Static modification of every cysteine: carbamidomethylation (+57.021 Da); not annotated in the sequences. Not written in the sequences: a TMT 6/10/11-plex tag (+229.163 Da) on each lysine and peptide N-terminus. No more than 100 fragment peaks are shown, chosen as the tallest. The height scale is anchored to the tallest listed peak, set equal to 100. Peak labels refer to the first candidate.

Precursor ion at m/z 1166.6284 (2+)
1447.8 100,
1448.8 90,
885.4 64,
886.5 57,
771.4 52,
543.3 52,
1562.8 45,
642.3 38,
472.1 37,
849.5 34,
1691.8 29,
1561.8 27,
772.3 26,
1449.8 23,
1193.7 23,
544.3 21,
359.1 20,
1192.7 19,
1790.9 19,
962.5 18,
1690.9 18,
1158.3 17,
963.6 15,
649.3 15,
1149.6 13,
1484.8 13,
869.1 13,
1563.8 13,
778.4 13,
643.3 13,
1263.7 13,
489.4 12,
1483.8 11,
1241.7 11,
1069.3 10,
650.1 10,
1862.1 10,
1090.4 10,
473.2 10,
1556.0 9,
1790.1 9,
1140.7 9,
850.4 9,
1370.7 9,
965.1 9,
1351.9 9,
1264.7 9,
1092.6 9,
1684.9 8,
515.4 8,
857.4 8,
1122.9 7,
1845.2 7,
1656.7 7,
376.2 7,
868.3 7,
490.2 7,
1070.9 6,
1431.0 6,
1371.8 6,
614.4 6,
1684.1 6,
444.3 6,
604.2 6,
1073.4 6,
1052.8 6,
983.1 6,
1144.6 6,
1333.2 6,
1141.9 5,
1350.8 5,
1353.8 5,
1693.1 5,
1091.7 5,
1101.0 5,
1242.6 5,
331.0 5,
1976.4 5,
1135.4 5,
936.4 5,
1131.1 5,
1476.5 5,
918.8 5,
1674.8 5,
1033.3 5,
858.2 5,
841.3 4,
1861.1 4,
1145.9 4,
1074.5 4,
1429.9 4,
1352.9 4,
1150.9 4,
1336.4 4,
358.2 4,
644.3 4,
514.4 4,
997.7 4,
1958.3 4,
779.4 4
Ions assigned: y1 = 376.2; y2 = 489.4; y3 = 649.3; y4 = 778.4; y5 = 849.5; y6 = 962.5; y7 = 1091.7; y8 = 1192.7; y9 = 1263.7; y10 = 1350.8; y11 = 1447.8; y12 = 1561.8; y13 = 1690.9; y14 = 1790.1; y15 = 1861.1; b1 = 359.1; b2 = 472.1; b3 = 543.3; b4 = 642.3; b5 = 771.4; b6 = 885.4; b9 = 1140.7; b10 = 1241.7; b11 = 1370.7; b12 = 1483.8; y1-H2O = 358.2; b6-NH3 = 868.3; b11-NH3 = 1353.8; a2 = 444.3; a3 = 515.4; a4 = 614.4; a6 = 857.4; b2 isotope = 473.2; b3 isotope = 544.3; b4 isotope = 643.3; b5 isotope = 772.3; y4 isotope = 779.4; y5 isotope = 850.4; b9 isotope = 1141.9; b10 isotope = 1242.6; y9 isotope = 1264.7; b11 isotope = 1371.8; y11 isotope = 1448.8
Candidate sequences: {"ELAVENPSATEIAECLK": "99%"}
Mass error: +1.1 ppm
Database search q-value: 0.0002
Protein match: Signal recognition particle subunit SRP19 (PAPYR_124, A0ABQ8UUX8)
Species: Paratrimastix pyriformis
Precursor neutral mass: 2331.242 Da

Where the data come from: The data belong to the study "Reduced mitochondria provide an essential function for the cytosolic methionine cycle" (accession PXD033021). Organism of origin: Paratrimastix pyriformis. The sample: material: cells; tmt channels: differential centrifugation subcellular fractions (LOPIT). Protein cleavage by trypsin. Setup: Orbitrap Fusion, CID. Expect fragment mass errors of up to 0.5 m/z.